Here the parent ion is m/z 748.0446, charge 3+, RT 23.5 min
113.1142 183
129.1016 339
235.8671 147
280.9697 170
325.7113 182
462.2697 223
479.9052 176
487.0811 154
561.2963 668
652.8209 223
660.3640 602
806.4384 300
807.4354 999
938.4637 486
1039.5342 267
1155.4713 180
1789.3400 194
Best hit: GVKKETYPANDTMFVGETVR (confidence 90%)
Mods: none; Formula: C98H156N26O32S; Calculated monoisotopic mass: 2241.1100 Da; Precursor mass error: +0.9 ppm; Intensity explained: 71%; Bonds covered: 6 of 19; Organism: Eubacterium maltosivorans
Annotation: 807.4354 [y7], 561.2963 [y5], 660.3640 [y6], 938.4637 [y8], 129.1016 [a2], 806.4384 [b7], 1039.5342 [y9], 652.8209 [b12²⁺]

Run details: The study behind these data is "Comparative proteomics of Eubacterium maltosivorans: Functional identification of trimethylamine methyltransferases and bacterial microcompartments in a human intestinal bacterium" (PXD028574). The sample derives from Eubacterium maltosivorans. Experimental condition: material: cells; medium: basal medium with 2.5 g/L peptone and 2.5 g/L yeast extract; time: late exponential phase. Digestion: trypsin. Instrument: Orbitrap Exploris 480 (fragmentation by HCD).